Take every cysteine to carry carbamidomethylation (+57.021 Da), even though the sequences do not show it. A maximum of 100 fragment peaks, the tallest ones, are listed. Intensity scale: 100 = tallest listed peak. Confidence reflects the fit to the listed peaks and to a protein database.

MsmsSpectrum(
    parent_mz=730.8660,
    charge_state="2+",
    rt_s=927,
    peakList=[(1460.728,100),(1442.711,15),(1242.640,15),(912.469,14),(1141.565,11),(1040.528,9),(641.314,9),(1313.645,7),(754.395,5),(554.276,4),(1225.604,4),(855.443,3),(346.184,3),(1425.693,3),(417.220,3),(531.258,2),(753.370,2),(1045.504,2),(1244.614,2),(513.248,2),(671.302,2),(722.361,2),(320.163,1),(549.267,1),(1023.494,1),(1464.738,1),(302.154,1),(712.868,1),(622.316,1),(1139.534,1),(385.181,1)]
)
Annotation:
- 1460.728: p
- 1242.640: y12
- 912.469: y9
- 1141.565: y11
- 1040.528: y10
- 641.314: y6
- 1313.645: y13
- 754.395: y7
- 554.276: y5
- 1225.604: y12-NH3
- 855.443: y8
- 346.184: y3
- 417.220: y4
- 531.258: b5-H2O
- 722.361: p-NH3++
- 320.163: b3
- 549.267: b5
- 1023.494: y10-NH3
- 302.154: b3-H2O
Suggested sequence: FATTQGTLSHANGR
Assignment confidence: 0.99
Could also be: none
Modified residues: none; Monoisotopic mass: 1459.7168 Da; Explained intensity: 86%; Bond coverage: 11 of 13; Protein: TonB-linked outer membrane protein, SusC/RagA family (SAMN05444388_10228, A0A1M5IBV6); Species: Flavobacterium johnsoniae; Peptide ends: one end was not made by the enzyme

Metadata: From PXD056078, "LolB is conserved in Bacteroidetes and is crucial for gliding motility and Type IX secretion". This one is from Flavobacterium johnsoniae. enzyme=trypsin. Which instrument? timsTOF Pro.